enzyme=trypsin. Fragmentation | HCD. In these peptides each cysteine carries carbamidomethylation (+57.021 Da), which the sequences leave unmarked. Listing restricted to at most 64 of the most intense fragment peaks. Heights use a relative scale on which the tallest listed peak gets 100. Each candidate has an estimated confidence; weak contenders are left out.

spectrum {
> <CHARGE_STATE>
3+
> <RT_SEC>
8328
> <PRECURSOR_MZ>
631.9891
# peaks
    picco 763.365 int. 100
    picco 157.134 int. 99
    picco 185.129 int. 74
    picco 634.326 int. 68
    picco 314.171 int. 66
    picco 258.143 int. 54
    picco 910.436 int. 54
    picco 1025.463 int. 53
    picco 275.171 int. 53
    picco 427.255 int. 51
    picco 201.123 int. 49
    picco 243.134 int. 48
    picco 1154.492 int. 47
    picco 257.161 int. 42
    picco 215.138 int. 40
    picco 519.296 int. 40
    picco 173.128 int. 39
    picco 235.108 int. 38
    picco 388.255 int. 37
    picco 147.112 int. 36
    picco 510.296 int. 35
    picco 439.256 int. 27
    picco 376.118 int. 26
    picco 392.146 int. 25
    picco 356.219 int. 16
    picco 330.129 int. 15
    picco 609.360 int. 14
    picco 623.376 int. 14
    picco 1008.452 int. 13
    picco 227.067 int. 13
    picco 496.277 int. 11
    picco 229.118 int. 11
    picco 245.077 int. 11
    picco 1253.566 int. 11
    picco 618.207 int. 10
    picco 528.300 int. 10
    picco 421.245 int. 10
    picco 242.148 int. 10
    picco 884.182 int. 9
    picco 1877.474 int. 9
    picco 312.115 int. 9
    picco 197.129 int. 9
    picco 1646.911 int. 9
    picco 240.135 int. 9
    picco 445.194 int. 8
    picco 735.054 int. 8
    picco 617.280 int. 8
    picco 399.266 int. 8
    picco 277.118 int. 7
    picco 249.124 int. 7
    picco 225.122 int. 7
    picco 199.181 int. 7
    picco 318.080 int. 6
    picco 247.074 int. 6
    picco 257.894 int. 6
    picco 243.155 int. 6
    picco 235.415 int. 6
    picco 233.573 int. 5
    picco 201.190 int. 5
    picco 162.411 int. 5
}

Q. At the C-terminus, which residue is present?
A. Lysine, i.e. K.

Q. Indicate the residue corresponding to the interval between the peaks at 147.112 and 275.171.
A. The gap comes to 128.059. The residue that fits is glutamine (Q), residue mass 128.059.

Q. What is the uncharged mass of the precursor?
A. It comes to 1892.945 Da, via (m/z − 1.00728) × 3.

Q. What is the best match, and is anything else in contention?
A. ALELLTVEDFEDMIQK - 0.99

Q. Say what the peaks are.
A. 147.11 = y1, 275.17 = y2, 388.26 = y3, 519.30 = y4, 634.33 = y5, 763.37 = y6, 910.44 = y7, 1025.46 = y8, 1154.49 = y9, 1253.57 = y10, 185.13 = b2, 314.17 = b3, 427.26 = b4, 257.16 = y2-H2O, 258.14 = y2-NH3, 623.38 = b6-H2O, 157.13 = a2, 173.13 = int TV-CO, 197.13 = int LT-H2O, 201.12 = int TV, 215.14 = int LT, 225.12 = int LE-H2O, 227.07 = int ED-H2O, 229.12 = int VE, 242.15 = int IQ, 243.13 = int LE, 245.08 = int ED, 247.07 = int DM, 249.12 = int FE-CO, 277.12 = int FE, 356.22 = int LEL, 376.12 = int EDM, 392.15 = int EDF, 445.19 = int TVED